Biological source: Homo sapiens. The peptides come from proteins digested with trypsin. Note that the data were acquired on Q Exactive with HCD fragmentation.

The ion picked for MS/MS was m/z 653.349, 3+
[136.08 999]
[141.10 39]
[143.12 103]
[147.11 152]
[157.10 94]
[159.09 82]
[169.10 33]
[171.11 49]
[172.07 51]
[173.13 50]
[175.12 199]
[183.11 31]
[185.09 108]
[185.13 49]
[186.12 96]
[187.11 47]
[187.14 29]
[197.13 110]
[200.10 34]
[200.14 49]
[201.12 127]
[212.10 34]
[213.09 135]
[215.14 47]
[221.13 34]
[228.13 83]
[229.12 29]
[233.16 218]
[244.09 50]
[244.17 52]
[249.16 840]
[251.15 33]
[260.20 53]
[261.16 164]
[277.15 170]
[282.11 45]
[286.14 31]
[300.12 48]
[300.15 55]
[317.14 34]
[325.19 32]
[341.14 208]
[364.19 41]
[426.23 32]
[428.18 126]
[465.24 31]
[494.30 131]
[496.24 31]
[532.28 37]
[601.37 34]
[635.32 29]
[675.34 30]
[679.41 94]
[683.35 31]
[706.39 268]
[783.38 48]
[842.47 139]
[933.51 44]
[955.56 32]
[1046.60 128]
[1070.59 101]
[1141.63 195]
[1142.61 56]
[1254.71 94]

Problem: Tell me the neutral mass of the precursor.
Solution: Computed: 1957.025 Da. Method: (m/z − 1.00728) × 3.

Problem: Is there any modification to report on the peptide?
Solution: Yes (carbamidomethylation on K12).

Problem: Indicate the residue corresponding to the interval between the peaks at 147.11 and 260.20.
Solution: The spacing of 113.09 matches leucine or isoleucine (L/I), whose residue mass is 113.08.

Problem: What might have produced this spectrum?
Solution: YISPDQLADLYK[Carbamidomethyl]SFIK
Estimated probability: 90%
Competing matches: none in contention

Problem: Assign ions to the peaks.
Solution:
imm. Y	136.08
y1	147.11
SP-CO internal	157.10
IS-CO internal	173.13
IS-H2O internal	183.11
SP internal	185.09
LA internal	185.13
IS internal	201.12
PD internal	213.09
DL internal	229.12
FI-CO internal	233.16
DQ internal	244.09
a2	249.16
y2	260.20
FI internal	261.16
b2	277.15
SPD-H2O internal	282.11
SPD internal	300.12
LAD internal	300.15
PDQ internal	341.14
b3	364.19
SPDQ internal	428.18
y4	494.30
y5	679.41
y6	842.47
y7	955.56
y8	1070.59
y9	1141.63
y10	1254.71

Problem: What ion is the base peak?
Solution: mz=136.08; ion=imm. Y; description=the immonium ion of tyrosine

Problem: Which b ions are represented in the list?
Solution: b2 and b3.